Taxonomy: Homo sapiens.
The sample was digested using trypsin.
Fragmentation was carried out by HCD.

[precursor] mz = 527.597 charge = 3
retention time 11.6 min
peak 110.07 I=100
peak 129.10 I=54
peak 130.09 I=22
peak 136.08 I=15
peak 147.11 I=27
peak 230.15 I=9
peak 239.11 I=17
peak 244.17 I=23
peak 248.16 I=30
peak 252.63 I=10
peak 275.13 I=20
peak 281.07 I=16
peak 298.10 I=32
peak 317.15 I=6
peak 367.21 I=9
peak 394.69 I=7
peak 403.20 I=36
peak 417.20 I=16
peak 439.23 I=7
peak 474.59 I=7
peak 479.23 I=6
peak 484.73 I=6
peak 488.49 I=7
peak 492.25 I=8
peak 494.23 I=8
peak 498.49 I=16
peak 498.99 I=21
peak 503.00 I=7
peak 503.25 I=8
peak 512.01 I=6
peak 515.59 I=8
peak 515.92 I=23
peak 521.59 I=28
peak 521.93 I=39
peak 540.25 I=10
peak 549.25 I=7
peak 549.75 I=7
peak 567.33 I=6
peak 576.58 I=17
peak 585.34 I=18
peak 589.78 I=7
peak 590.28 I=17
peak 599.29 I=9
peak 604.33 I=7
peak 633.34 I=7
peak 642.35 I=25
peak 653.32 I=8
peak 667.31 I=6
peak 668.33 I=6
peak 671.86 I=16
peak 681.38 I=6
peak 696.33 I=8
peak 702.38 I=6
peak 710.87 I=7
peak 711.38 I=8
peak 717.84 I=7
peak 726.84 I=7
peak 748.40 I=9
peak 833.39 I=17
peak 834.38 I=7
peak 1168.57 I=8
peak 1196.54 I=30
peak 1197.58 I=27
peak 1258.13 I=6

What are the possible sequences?
C[Carbamidomethyl]HLREHYTVHTK
Reliability: very strong, 99%

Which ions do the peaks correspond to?
110.07: H immonium
129.10: y1-H2O
130.09: y1-NH3
136.08: Y immonium
147.11: y1
230.15: y2-H2O
239.11: int(HT)
248.16: y2
298.10: b2
367.21: y3-H2O
417.20: b6++
439.23: int(TVHT)
521.59: prec-H2O+++
521.93: prec-NH3+++
540.25: b8-H2O++
549.25: b8++
567.33: y5-H2O
585.34: y5
589.78: b9-H2O++
590.28: b9-NH3++
633.34: y10-H2O++
642.35: y10++
667.31: b10++
668.33: a5
696.33: b5
710.87: y11++
717.84: b11++
748.40: y6
833.39: b6